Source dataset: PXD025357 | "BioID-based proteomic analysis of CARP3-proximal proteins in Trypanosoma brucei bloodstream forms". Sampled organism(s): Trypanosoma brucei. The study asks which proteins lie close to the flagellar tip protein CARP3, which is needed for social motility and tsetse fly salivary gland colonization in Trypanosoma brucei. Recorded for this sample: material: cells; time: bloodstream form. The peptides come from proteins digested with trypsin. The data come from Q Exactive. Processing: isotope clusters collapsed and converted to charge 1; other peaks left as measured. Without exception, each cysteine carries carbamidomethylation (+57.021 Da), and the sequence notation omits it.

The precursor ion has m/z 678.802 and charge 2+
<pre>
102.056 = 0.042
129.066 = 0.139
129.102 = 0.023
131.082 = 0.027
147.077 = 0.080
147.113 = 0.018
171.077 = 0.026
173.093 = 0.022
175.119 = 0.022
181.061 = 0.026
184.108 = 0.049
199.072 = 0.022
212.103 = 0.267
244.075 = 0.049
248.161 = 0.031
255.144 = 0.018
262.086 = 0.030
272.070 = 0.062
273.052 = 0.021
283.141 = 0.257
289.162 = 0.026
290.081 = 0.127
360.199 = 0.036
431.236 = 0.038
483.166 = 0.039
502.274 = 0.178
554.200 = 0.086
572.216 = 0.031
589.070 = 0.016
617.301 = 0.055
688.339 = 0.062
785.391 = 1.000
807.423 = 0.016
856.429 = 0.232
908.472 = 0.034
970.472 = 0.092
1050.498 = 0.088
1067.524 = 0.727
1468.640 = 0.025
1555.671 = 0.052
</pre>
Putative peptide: ECPNAPADAAAGGR
Confidence in the match: confident
Mods: only the fixed ones
Molecular formula: C53H85N19O21S
Taxon: Trypanosoma brucei
Identified fragments:
<pre>
102.056 = 0.042 "a1"
129.066 = 0.139 "internal AG"
129.102 = 0.023 "?"
131.082 = 0.027 "?"
147.077 = 0.080 "?"
147.113 = 0.018 "?"
171.077 = 0.026 "?"
173.093 = 0.022 "?"
175.119 = 0.022 "y1"
181.061 = 0.026 "?"
184.108 = 0.049 "internal PN-28"
199.072 = 0.022 "?"
212.103 = 0.267 "internal PN"
244.075 = 0.049 "?"
248.161 = 0.031 "?"
255.144 = 0.018 "?"
262.086 = 0.030 "a2"
272.070 = 0.062 "b2-18"
273.052 = 0.021 "?"
283.141 = 0.257 "internal PNA"
289.162 = 0.026 "y3"
290.081 = 0.127 "b2"
360.199 = 0.036 "y4"
431.236 = 0.038 "y5"
483.166 = 0.039 "b4-18"
502.274 = 0.178 "y6"
554.200 = 0.086 "b5-18"
572.216 = 0.031 "b5"
589.070 = 0.016 "?"
617.301 = 0.055 "y7"
688.339 = 0.062 "y8"
785.391 = 1.000 "y9"
807.423 = 0.016 "?"
856.429 = 0.232 "y10"
908.472 = 0.034 "?"
970.472 = 0.092 "y11"
1050.498 = 0.088 "y12-17"
1067.524 = 0.727 "y12"
1468.640 = 0.025 "?"
1555.671 = 0.052 "?"
</pre>